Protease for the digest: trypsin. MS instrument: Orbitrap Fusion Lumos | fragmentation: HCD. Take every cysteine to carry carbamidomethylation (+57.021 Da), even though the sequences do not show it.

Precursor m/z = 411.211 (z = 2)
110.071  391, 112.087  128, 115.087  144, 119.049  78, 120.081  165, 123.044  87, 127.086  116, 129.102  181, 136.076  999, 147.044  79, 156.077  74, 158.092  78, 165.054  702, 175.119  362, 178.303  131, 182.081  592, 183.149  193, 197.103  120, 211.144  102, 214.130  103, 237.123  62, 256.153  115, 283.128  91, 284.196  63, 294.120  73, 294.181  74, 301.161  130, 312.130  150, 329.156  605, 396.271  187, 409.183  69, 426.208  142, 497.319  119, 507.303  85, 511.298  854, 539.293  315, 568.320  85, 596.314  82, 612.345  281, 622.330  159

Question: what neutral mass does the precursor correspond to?
M = (m/z − 1.00728) × 2 = 820.407 Da.

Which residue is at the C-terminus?
Tyrosine (Y).

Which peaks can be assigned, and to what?
y1 = 182.08; y2 = 283.13; b4 = 426.21; b5 = 539.29; b4-NH3 = 409.18; b6-H2O = 622.33; a5 = 511.30; Imm-R-NH3 = 112.09; Imm-Y = 136.08

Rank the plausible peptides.
RPDGITY
Match probability: 0.90

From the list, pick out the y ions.
y1 and y2.

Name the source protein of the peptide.
Calponin-homology (CH) domain-containing protein (O3P69_019218, A0AAW0SWZ8), residues 513 to 519.

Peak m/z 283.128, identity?
It is y2 at m/z 283.128: the last 2 residues (TY), charge 1+.

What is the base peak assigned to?
The ion at m/z 136.076 is Imm-Y, corresponding to the immonium ion of tyrosine.